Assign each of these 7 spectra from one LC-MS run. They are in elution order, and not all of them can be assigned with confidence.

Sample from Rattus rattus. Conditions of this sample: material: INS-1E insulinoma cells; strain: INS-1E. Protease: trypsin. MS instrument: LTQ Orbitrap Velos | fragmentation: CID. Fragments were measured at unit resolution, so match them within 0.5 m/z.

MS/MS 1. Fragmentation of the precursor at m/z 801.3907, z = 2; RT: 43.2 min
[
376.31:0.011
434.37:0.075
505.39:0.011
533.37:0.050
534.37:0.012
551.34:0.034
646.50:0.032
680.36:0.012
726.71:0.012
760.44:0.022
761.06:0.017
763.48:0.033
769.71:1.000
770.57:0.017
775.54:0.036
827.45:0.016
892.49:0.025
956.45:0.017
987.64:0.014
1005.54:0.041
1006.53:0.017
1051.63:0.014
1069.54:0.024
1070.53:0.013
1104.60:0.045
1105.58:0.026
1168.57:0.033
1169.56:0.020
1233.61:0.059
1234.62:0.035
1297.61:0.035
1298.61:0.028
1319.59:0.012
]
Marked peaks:
ion	m/z
b1	434.37
a2	505.39
y4	551.34
b3	646.50
b4	775.54
y8	1069.54
y8 13C	1070.53
y9	1168.57
y9 13C	1169.56
Candidates, best first:
  [iTRAQ8plex]-EVLEM[Oxidation]ESAW[Dioxidation]R | 0.85
Molecular formula: C61[13C]7H108N17[15N]O24S; Calculated mass: 1600.7710 Da; Error: -2.6 ppm

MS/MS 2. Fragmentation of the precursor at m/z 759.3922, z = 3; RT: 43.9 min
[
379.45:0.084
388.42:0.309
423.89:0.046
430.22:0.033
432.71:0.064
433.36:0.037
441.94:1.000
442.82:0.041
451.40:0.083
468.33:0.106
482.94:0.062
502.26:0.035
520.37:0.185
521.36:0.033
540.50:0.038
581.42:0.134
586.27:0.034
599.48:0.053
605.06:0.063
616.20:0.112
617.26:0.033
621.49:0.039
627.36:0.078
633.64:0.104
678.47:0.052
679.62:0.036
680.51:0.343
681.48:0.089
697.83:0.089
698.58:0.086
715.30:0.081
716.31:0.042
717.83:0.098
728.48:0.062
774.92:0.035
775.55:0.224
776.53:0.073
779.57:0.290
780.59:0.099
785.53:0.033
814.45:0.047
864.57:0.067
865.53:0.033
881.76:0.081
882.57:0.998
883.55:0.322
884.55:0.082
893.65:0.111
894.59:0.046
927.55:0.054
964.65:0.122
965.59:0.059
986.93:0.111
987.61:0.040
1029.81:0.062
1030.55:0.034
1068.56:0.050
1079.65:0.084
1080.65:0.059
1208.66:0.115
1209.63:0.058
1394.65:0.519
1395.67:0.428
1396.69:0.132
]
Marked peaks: nothing assigned
Candidates, best first: unassigned

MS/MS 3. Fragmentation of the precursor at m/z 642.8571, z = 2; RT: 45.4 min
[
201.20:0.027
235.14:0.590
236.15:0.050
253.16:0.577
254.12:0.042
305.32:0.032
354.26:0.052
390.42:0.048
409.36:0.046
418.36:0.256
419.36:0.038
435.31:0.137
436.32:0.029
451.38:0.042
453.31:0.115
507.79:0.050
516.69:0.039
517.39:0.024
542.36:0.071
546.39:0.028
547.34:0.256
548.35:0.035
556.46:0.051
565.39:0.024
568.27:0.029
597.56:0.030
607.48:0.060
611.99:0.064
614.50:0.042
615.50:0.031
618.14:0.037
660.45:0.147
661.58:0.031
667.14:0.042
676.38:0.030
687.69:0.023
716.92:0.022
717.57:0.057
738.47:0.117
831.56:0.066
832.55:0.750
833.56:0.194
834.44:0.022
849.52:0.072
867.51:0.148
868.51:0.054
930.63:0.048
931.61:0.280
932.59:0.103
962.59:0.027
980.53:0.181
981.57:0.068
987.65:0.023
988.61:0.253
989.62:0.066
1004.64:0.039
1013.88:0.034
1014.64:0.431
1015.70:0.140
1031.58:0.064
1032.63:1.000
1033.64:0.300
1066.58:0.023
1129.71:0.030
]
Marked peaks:
ion	m/z
y2-H2O	235.14
y2	253.16
y3	354.26
a1	390.42
b1	418.36
b1 13C	419.36
y4-H2O	435.31
y4-H2O 13C	436.32
y4	453.31
b2	547.34
b2 13C	548.35
y5	568.27
b3	660.45
b3 13C	661.58
b4	717.57
y7	738.47
b5	832.55
b5 13C	833.56
y8-H2O	849.52
y8	867.51
y8 13C	868.51
b6	931.61
b6 13C	932.59
a7	1004.64
b7-H2O	1014.64
b7-H2O 13C	1015.70
b7	1032.63
b7 13C	1033.64
b8	1129.71
Candidates, best first:
  [iTRAQ8plex]-IELGDVTPH | 0.99
Molecular formula: C50[13C]7H93N14[15N]O18; Calculated mass: 1283.7028 Da; Error: -2.5 ppm

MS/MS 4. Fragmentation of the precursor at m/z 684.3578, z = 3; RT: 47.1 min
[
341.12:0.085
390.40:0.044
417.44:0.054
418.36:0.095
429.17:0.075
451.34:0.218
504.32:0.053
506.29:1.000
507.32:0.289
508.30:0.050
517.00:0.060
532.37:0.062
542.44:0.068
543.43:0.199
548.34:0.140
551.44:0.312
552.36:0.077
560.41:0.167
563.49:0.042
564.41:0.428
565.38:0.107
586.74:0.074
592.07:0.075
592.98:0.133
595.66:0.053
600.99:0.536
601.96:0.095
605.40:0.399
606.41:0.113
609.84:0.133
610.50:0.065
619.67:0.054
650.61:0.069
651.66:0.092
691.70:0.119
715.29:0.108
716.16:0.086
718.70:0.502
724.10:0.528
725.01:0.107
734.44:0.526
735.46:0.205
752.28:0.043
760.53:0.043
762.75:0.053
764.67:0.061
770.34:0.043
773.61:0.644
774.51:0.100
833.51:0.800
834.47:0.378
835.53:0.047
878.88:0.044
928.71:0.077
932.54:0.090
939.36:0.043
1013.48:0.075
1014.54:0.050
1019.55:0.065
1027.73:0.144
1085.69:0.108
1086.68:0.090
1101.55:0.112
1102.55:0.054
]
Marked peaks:
ion	m/z
a1	390.40
y7++	417.44
b1	418.36
a2	504.32
y4	506.29
y4 13C	507.32
b2	532.37
b8-H2O++	551.44
b8++	560.41
b9-H2O++	600.99
y5	605.40
y5 13C	606.41
b9++	609.84
b11++	724.10
y6	734.44
y6 13C	735.46
b12++	773.61
y7	833.51
y7 13C	834.47
y8	932.54
y9	1019.55
b8-H2O	1101.55
b8-H2O 13C	1102.55
Candidates, best first:
  [iTRAQ8plex]-INP[Oxidation]DGSQSVVEVPYAR | 0.60

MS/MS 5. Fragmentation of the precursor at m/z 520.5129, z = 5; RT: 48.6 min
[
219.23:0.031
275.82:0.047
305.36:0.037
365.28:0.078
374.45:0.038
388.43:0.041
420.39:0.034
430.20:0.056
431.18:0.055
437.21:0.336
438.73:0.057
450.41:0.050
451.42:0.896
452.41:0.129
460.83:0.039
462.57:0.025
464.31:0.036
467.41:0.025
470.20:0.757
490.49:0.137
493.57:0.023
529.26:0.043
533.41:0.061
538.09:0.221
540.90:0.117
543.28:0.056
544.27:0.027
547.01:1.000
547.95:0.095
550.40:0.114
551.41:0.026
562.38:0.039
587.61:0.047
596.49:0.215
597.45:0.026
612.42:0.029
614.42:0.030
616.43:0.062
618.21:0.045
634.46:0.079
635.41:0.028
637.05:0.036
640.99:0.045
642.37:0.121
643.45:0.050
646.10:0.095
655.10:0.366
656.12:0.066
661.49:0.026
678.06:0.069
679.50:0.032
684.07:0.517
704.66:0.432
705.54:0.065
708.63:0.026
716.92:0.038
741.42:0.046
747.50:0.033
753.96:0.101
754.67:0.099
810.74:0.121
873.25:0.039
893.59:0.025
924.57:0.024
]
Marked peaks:
ion	m/z
b1	420.39
y1	451.42
y1 13C	452.41
y6++	490.49
y7-H2O++	538.09
y7++	547.01
y2	550.40
y2 13C	551.41
y8++	596.49
b3-H2O	616.43
b3	634.46
b3 13C	635.41
y9++	646.10
b6++	655.10
y3-H2O	661.49
y3	679.50
b7++	704.66
b4	747.50
b8++	753.96
b9++	810.74
Candidates, best first:
  [iTRAQ8plex]-DLTIEK[iTRAQ8plex]VVIN[Deamidated]GQEVK[iTRAQ8plex] | 0.95
Molecular formula: C95[13C]21H200N27[15N]3O35; Calculated mass: 2597.5408 Da; Error: -4.9 ppm

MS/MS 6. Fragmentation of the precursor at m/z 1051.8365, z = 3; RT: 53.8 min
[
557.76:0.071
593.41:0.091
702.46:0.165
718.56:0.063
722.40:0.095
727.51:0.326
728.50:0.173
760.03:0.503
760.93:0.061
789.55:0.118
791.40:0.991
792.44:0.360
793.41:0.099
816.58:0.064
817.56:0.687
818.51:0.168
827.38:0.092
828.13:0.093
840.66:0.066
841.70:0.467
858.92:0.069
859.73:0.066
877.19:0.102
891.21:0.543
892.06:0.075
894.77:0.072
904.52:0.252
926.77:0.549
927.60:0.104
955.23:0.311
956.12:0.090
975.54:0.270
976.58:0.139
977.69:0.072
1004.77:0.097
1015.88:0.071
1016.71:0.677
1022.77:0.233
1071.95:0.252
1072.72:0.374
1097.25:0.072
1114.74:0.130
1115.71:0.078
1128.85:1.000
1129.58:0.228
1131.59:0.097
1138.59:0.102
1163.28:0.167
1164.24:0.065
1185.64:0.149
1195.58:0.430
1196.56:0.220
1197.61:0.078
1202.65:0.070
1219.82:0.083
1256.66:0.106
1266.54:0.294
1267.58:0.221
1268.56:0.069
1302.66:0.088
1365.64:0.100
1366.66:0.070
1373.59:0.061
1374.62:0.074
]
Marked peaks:
ion	m/z
b8++	557.76
b9++	593.41
b11++	702.46
b4	718.56
b12++	760.03
a5	789.55
b5	817.56
b13++	841.70
b14++	891.21
b15++	926.77
b16++	955.23
b18++	1071.95
b8	1114.74
b8 13C	1115.71
b19++	1128.85
b9	1185.64
b10	1256.66
y11	1302.66
y12	1373.59
Candidates, best first:
  [iTRAQ8plex]-RGEAVPEAAAM[Oxidation]DYVAGYALC[Carbamidomethyl]LDM[Dioxidation]TAR | 0.85
Molecular formula: C126[13C]7H213N36[15N]O45S3; Calculated mass: 3152.4884 Da; Error: -0.2 ppm

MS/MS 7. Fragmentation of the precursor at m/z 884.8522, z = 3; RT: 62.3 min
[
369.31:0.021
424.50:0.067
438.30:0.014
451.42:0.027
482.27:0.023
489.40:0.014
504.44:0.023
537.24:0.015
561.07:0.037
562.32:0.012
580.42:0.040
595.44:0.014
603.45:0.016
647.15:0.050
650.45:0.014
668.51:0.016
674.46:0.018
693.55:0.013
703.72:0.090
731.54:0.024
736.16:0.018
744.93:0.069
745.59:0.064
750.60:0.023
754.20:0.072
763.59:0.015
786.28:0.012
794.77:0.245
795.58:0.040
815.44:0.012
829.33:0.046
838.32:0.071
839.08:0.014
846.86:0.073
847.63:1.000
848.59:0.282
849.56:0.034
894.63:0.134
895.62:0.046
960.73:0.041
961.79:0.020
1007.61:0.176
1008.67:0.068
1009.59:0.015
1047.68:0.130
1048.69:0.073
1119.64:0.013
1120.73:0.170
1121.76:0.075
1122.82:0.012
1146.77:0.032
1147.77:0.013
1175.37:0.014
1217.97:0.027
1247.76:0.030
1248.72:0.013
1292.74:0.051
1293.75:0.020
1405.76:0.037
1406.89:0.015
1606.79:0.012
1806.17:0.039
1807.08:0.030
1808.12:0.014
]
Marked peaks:
ion	m/z
y5++	424.50
y1	451.42
b2	489.40
b7++	504.44
y2	580.42
b3	603.45
b10++	647.15
b4	674.46
y3	693.55
b11++	703.72
b5	731.54
b12-H2O++	744.93
y4	750.60
b12++	754.20
b13-H2O++	794.77
y5	847.63
y5 13C	848.59
b6 or b15-H2O++	894.63
y6	960.73
y6 13C	961.79
b7	1007.61
b7 13C	1008.67
y7	1047.68
y7 13C	1048.69
b8	1120.73
b8 13C	1121.76
y8	1146.77
y8 13C	1147.77
y9	1247.76
y9 13C	1248.72
b10	1292.74
b10 13C	1293.75
b11	1405.76
b11 13C	1406.89
b15	1806.17
b15 13C	1807.08
Candidates, best first:
  [iTRAQ8plex]-ALNAGYILN[Deamidated]GLTVSIPGLEK[iTRAQ8plex] | 0.90
Molecular formula: C107[13C]14H202N28[15N]2O35; Calculated mass: 2651.5359 Da; Error: -0.4 ppm